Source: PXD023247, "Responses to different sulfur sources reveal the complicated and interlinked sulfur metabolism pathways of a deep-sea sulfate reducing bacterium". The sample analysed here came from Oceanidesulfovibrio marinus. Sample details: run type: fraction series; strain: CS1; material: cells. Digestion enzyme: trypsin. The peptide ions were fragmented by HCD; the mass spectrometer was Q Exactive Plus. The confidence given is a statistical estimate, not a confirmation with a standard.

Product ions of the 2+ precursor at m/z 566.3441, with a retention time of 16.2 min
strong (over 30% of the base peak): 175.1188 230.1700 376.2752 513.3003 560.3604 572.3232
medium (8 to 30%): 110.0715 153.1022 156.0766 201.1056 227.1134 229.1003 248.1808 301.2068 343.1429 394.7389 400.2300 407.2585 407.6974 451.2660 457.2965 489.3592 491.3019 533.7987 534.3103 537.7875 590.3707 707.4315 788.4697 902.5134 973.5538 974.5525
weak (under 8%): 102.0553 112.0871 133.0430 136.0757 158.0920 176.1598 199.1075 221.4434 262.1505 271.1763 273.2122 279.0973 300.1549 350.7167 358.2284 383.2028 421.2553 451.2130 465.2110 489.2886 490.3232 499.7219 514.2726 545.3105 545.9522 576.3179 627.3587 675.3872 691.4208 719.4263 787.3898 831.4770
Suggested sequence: [+229.1629]-AGVDPSK[+229.1629] - probable
Elemental formula: C44[13C]8H88N10[15N]2O15
Mass error: +3.1 ppm
Matched intensity: 33%
Protein match: Diaminopimelate decarboxylase (lysA, A0ABX6NBZ9)
Neutral mass: 1130.674 Da
Order taken from the database: P5-S6
Fragment assignments:
- cleaved tag, 230.1700
- a1, 273.2122
- b1, 301.2068
- b2, 358.2284
- y1, 376.2752
- b3, 457.2965
- y3, 560.3604
- b4, 572.3232
- y4, 675.3872
- y6, 831.4770